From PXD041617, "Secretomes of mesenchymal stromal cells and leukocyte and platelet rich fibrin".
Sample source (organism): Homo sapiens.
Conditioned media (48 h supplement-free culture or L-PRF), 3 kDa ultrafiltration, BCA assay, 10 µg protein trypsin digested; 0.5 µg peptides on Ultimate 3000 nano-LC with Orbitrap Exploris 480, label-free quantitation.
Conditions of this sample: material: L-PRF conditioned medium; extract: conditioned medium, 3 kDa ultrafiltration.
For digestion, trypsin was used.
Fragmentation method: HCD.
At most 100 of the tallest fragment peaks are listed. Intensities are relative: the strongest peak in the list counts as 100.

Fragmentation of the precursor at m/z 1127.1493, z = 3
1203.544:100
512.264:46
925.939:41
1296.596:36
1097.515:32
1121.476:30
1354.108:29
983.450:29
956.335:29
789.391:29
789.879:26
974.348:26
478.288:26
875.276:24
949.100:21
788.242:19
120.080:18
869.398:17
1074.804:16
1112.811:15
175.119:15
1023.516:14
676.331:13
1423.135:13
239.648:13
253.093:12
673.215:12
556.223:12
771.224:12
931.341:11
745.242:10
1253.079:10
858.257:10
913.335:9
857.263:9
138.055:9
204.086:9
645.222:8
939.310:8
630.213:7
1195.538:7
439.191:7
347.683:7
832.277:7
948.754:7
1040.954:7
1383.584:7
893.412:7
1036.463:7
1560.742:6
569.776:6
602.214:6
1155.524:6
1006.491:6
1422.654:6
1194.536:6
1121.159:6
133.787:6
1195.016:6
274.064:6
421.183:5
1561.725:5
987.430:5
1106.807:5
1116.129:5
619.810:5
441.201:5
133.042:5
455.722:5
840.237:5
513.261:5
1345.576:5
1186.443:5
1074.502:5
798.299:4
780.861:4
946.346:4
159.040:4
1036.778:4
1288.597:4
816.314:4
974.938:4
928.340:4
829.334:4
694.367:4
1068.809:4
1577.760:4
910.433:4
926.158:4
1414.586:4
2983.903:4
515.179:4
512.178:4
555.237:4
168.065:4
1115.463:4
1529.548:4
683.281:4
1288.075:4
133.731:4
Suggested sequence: [Carbamyl]-DDFDHDSVPDIDDIC[Carbamidomethyl]PENVDISETDFRR
Est. probability: 0.90
Modifications: carbamylation on the N-terminus and carbamidomethylation on C15
Formula: C140H207N39O57S
Monoisotopic mass: 3378.4219 Da
Bond coverage: 20 of 27
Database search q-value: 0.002
From protein: Thrombospondin-1 (THBS1, P07996)
Organism: Homo sapiens
Neutral mass: 3378.426 Da
Order not fixed by the main ion series: F3-D4, P9-D10, P16-E17, N18-V19, S22-E23, T24-D25, F26-R27
Peak assignments:
120.080 immonium F
133.042 immonium C(cam)
159.040 b(1)
175.119 y(1)
239.648 y(3)++
253.093 internal DH
274.064 b(2)
347.683 y(5)++
439.191 internal HDSV
441.201 internal PDID
455.722 y(7)++
478.288 y(3)
512.264 y(8)++
555.237 internal PENVD
556.223 internal PDIDD
569.776 y(9)++
645.222 a(5)
673.215 b(5)
676.331 y(11)++
694.367 y(5)
780.861 y(13)-NH3++
788.242 b(6)
789.391 y(13)++
857.263 b(7)-H2O
869.398 y(14)++
875.276 b(7)
893.412 y(7)-NH3
910.433 y(7)
925.939 y(15)++
946.346 a(8)
956.335 b(8)-H2O
974.348 b(8)
974.938 y(16)-NH3++
983.450 y(16)++
1006.491 y(8)-NH3
1023.516 y(8)
1040.954 y(17)++
1097.515 y(18)++
1121.159 precursor-H2O+++
1121.476 precursor-NH3+++
1186.443 b(10)
1194.536 y(20)-H2O++
1195.016 y(20)-NH3++
1203.544 y(20)++
1253.079 y(21)++
1288.075 y(22)-NH3++
1296.596 y(22)++
1345.576 y(23)-NH3++
1354.108 y(23)++
1422.654 y(24)++
1529.548 b(13)
1560.742 y(13)-NH3
1577.760 y(13)